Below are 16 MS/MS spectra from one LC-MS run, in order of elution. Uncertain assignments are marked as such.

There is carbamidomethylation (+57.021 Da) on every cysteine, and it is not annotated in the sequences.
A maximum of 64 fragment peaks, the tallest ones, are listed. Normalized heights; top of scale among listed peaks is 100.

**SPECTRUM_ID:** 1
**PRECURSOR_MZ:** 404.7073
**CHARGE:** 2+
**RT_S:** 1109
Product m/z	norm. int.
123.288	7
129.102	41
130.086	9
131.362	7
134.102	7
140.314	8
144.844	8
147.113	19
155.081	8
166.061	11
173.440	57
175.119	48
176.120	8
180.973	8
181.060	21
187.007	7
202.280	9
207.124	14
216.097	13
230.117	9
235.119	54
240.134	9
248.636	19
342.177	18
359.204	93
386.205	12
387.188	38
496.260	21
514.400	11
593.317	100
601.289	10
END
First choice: SQPHPSR
Match probability: 0.65
Not ruled out: another sequence or form, 0.35
Neutral mass: 807.400 Da
Annotated peaks:
ion	m/z
y1	175.119
y1+i	176.120
internal-PH-28	207.124
b2	216.097
internal-PH	235.119
y4(2+)	248.636
y3-17	342.177
y3	359.204
y4	496.260
y5	593.317

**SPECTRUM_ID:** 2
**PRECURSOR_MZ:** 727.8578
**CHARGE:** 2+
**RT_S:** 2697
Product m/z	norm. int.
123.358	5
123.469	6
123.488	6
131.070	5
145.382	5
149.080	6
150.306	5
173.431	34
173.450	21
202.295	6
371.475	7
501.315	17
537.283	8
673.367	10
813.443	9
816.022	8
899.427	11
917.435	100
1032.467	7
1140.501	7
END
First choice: none found
Neutral mass: 1453.701 Da

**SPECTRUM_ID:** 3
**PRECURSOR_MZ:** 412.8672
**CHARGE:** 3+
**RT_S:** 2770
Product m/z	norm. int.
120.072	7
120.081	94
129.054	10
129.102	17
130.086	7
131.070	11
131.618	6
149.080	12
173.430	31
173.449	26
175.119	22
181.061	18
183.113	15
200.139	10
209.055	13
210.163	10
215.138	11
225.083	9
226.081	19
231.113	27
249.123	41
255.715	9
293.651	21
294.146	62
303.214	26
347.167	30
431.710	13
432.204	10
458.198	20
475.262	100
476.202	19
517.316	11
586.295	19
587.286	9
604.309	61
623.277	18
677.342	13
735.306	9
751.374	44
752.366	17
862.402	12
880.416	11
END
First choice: ENLEFEGDRK
Match probability: 0.98
Not ruled out: -
Elemental formula: C52H81N15O20
Calculated monoisotopic mass: 1235.5782 Da
Neutral mass: 1235.580 Da
Annotated peaks:
ion	m/z
F immonium	120.081
y1-18	129.102
y1-17	130.086
b2-18	226.081
y5-18(2+)	293.651
y5-17(2+)	294.146
y2	303.214
y7-18(2+)	431.710
internal-EGDR	458.198
y4	475.262
y5-18	586.295
y5	604.309
y6	751.374
y7-18	862.402
y7	880.416

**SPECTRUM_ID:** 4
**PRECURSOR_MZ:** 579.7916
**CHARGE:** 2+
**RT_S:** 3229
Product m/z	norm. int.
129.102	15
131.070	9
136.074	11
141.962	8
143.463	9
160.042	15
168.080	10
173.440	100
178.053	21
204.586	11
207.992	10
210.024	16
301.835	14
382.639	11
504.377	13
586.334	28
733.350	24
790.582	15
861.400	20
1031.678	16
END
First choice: SPLQEAEGTAR
Match probability: 0.60
Not ruled out: another sequence or form, 0.40
Neutral mass: 1157.569 Da
Annotated peaks:
ion	m/z
y7	733.350
y8	861.400

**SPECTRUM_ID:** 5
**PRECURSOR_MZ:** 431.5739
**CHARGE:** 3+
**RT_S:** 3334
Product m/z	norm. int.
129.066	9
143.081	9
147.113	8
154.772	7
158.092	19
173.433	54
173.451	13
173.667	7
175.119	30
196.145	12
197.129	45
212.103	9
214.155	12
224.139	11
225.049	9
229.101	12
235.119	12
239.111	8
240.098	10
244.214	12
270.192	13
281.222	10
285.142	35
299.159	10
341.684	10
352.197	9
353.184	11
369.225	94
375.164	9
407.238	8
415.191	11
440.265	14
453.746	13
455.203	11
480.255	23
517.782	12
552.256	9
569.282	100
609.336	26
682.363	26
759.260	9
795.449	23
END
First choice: QLQQLLHQER
Match probability: 0.90
Not ruled out: -
Elemental formula: C55H93N19O17
Calculated monoisotopic mass: 1291.6997 Da
Neutral mass: 1291.700 Da
Annotated peaks:
ion	m/z
y1-17	158.092
y1	175.119
a2	214.155
b2-18	224.139
y4(2+)	285.142
y5(2+)	341.684
b3-18	352.197
b3-17	353.184
y3-17	415.191
y7-17(2+)	453.746
b4-18	480.255
y4-17	552.256
y4	569.282
y5	682.363
y6	795.449

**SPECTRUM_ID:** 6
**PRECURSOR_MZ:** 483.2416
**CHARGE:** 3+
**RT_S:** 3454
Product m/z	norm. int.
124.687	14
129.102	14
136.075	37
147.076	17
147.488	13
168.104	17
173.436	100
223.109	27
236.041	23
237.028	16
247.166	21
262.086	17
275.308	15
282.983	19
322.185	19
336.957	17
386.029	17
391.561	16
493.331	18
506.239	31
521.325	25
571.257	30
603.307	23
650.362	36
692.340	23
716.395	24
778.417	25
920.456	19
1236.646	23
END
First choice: none found
Neutral mass: 1446.703 Da

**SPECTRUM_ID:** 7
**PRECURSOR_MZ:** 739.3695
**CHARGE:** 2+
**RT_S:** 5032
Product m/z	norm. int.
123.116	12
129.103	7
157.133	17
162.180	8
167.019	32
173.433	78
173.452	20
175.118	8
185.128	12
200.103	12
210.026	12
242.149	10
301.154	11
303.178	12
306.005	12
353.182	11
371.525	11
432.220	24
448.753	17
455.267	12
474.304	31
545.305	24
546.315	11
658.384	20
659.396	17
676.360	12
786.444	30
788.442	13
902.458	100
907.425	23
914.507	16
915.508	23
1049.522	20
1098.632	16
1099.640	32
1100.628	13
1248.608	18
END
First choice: unidentified
Neutral mass: 1476.724 Da

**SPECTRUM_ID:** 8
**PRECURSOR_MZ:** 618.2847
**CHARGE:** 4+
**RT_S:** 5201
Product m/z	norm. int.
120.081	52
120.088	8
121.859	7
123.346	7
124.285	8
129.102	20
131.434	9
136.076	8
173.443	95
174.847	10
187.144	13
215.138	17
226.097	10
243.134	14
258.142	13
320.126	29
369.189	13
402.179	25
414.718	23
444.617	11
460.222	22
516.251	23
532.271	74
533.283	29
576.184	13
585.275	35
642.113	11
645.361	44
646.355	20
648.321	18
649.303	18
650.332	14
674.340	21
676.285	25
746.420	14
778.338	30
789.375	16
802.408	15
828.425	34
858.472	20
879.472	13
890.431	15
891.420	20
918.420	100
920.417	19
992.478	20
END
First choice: no confident match
Neutral mass: 2469.110 Da

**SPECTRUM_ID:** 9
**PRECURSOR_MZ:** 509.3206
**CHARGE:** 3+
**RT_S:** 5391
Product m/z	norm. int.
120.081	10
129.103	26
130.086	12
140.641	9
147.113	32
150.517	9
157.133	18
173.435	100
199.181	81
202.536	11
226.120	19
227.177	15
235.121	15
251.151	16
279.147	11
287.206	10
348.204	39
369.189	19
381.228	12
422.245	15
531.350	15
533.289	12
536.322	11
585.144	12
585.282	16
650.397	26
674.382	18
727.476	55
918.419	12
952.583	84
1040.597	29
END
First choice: IIPLHPQPVTVALK
Match probability: 0.90
Not ruled out: -
Elemental formula: C73H124N18O17
Calculated monoisotopic mass: 1524.9392 Da
Neutral mass: 1524.940 Da
Annotated peaks:
ion	m/z
y1-18	129.103
y1-17	130.086
y1	147.113
a2	199.181
internal-PQ	226.120
b2	227.177
internal-HP	235.121
internal-LH	251.151
internal-PLH	348.204
internal-PQPV	422.245
y5	531.350
y10-18(2+)	536.322
y12(2+)	650.397
y7	727.476
y9	952.583

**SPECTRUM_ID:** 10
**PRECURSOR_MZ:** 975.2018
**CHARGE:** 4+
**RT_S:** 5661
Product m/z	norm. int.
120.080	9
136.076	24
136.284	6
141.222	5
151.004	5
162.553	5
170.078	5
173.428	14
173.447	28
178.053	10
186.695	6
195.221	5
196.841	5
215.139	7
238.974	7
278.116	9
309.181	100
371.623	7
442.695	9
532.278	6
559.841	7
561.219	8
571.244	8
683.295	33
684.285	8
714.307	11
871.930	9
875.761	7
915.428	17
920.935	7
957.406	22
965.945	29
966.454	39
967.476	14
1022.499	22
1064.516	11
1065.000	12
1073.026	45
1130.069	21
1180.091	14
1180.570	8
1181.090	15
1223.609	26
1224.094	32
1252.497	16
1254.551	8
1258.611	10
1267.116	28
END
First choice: no reliable match
Neutral mass: 3896.778 Da

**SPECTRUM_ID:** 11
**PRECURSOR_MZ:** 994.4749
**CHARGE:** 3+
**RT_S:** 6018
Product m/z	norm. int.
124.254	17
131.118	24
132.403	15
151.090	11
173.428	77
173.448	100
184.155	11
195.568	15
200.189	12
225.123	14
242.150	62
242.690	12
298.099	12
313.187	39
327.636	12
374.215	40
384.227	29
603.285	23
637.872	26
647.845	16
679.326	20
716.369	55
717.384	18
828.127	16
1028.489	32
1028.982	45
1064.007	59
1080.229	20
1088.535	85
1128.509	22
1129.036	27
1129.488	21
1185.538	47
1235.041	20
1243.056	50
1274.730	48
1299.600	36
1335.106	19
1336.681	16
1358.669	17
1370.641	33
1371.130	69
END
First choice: unidentified
Neutral mass: 2980.403 Da

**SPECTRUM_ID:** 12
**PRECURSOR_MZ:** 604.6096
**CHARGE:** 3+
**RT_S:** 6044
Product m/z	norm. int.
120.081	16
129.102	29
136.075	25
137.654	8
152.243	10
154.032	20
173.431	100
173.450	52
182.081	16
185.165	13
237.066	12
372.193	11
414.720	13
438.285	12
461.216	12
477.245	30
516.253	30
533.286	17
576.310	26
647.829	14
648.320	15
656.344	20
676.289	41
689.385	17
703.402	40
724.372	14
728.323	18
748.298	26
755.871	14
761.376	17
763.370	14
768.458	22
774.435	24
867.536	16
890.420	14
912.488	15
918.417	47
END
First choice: none found
Neutral mass: 1810.807 Da

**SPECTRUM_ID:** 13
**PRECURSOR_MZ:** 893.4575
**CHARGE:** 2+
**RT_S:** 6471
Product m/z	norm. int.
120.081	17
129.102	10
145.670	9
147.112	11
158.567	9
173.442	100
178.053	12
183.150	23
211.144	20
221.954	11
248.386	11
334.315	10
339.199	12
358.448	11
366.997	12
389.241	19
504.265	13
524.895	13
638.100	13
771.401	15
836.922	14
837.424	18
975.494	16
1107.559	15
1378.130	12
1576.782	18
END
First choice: LPLQNNMTEQLDLEK
Match probability: 0.90
Not ruled out: -
Elemental formula: C76H128N20O27S
Calculated monoisotopic mass: 1784.8978 Da
Neutral mass: 1784.900 Da
Annotated peaks:
ion	m/z
y1-18	129.102
y1	147.112
a2	183.150
b2	211.144
y3	389.241
y4	504.265
y14(2+)	836.922
y14(2+)+i	837.424
y8	975.494

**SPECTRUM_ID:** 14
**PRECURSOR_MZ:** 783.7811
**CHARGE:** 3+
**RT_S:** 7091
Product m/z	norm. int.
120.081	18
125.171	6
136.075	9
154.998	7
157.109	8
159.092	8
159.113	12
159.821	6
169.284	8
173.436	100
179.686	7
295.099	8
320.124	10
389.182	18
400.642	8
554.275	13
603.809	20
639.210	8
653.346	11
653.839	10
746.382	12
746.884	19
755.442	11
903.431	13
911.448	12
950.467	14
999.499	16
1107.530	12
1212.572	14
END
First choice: no reliable match
Neutral mass: 2348.321 Da

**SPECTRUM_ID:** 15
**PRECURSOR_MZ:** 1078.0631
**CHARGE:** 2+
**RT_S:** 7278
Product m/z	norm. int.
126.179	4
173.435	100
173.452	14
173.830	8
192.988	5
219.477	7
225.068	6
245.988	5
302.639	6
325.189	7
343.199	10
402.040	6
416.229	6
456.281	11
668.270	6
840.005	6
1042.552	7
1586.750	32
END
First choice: ALSALLPCTVSGNEVNISPGR
Match probability: 0.90
Not ruled out: -
Elemental formula: C91H155N27O31S
Calculated monoisotopic mass: 2154.1103 Da
Neutral mass: 2154.112 Da
Annotated peaks:
ion	m/z
b4-18	325.189
b4	343.199
y4	416.229
b5	456.281
y20(2+)	1042.552
y15	1586.750

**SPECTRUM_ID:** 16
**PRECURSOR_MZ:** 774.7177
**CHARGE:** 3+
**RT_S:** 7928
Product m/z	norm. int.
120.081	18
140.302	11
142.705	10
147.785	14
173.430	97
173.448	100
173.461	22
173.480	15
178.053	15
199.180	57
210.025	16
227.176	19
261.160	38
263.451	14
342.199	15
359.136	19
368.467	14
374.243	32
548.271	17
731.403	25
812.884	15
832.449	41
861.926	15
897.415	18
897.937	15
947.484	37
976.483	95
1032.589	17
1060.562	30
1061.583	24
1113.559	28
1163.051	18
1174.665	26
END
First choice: no confident match
Neutral mass: 2321.131 Da

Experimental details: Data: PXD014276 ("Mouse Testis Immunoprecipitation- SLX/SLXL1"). Sample source (organism): Mus musculus. Sample conditions: material: testis lysate; treatment: SLX/SLXL1 antibody immunoprecipitation. Protease for the digest: trypsin. The peptide ions were fragmented by HCD.